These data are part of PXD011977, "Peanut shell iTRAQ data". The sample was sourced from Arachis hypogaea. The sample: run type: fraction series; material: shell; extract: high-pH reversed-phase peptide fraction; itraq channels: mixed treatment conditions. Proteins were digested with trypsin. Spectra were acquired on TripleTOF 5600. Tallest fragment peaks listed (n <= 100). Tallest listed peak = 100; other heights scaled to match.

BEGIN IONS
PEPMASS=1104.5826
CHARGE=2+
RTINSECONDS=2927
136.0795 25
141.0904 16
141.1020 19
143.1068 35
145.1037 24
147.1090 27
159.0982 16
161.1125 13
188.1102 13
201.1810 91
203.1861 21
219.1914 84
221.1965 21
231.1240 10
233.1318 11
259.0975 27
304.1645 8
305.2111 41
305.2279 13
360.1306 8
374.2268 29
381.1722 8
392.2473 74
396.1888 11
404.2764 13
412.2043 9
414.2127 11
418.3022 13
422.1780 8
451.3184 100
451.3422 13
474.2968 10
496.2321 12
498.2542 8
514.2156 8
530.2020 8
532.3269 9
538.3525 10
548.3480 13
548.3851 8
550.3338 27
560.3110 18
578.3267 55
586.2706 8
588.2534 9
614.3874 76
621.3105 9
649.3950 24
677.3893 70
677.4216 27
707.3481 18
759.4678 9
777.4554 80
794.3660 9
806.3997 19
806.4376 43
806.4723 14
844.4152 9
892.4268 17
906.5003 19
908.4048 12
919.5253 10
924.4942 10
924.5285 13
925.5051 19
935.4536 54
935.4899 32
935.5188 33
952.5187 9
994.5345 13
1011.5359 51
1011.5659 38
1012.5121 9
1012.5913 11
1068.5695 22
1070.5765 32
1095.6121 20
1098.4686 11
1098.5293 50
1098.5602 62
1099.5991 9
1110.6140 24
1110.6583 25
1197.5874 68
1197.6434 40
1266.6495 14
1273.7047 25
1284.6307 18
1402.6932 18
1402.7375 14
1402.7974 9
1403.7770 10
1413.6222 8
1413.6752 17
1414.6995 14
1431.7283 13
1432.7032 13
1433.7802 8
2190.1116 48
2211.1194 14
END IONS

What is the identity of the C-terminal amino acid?
Residue: lysine (K).

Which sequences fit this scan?
1. (itraq8)-SWVEEYVSFYYK(itraq8), 99%

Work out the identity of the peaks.
tag ion 305.21; b1+ 392.25; y1+ 451.32; a2+ 550.33; b2-H2O+ 560.31; b2+ 578.33; y2+ 614.39; a3+ 649.40; b3+ 677.39; y3+ 777.46; b4+ 806.44; y4-H2O+ 906.50; y4+ 924.53; b5+ 935.49; y5-NH3+ 994.53; y5+ 1011.54; b6+ 1098.53; y6+ 1110.61; b7+ 1197.59; b8-H2O+ 1266.65; b8+ 1284.63; y8+ 1402.74; b9-H2O+ 1413.68; b9+ 1431.73

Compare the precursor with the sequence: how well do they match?
From the calculated m/z, 1104.5773, an error of +4.8 ppm follows.